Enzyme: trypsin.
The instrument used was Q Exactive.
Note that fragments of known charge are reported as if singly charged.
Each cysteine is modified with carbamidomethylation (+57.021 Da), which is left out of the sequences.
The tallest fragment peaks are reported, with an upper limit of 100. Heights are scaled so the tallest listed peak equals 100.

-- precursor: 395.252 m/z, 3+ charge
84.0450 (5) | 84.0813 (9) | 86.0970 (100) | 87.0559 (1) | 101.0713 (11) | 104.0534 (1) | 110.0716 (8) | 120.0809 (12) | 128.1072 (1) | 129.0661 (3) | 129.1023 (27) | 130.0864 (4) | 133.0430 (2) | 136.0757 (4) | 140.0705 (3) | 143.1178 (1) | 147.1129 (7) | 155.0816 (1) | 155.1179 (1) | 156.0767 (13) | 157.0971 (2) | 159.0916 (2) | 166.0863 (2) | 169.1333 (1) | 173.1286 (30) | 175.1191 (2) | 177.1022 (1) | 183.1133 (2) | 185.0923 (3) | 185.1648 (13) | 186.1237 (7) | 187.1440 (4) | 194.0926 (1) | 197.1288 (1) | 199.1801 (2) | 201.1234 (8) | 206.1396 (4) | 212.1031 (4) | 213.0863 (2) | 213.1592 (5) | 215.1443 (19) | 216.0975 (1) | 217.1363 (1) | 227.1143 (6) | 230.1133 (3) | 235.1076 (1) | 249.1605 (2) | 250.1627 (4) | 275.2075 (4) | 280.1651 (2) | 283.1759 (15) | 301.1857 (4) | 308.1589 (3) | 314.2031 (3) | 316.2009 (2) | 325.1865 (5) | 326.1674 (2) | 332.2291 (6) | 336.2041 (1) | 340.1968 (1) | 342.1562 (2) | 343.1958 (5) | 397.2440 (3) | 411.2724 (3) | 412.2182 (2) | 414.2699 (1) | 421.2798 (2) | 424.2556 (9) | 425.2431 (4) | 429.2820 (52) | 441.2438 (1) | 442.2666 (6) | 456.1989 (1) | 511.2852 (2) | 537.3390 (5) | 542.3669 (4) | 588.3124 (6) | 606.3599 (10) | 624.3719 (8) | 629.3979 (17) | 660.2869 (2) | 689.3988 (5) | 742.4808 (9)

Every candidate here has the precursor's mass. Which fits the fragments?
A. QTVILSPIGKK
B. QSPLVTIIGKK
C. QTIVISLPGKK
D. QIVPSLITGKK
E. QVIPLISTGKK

Answer: C, QTIVISLPGKK. Series b and y, matched ions: 8 for A, 4 for B, 12 for C, 3 for D and 3 for E.

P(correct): 99%
Fragment ions:
84.0450 → imm Q-NH3
84.0813 → imm K-NH3
86.0970 → imm L/I
101.0713 → a1
129.1023 → y1-H2O
130.0864 → y1-NH3
147.1129 → y1
155.0816 → int(PG)
173.1286 → int(IS-CO)
183.1133 → int(IS-H2O)
185.1648 → int(IV-CO)
186.1237 → int(GK)
201.1234 → int(IS)
212.1031 → b2-H2O
213.0863 → b2-NH3
213.1592 → int(IV)
215.1443 → y4²⁺
230.1133 → b2
275.2075 → y2
283.1759 → int(PGK)
325.1865 → b3-H2O
326.1674 → b3-NH3
332.2291 → y3
343.1958 → b3
411.2724 → y4-H2O
414.2699 → a4
421.2798 → y8²⁺
424.2556 → b4-H2O
425.2431 → b4-NH3
429.2820 → y4
442.2666 → b4
537.3390 → b5-H2O
542.3669 → y5
624.3719 → b6-H2O
629.3979 → y6
742.4808 → y7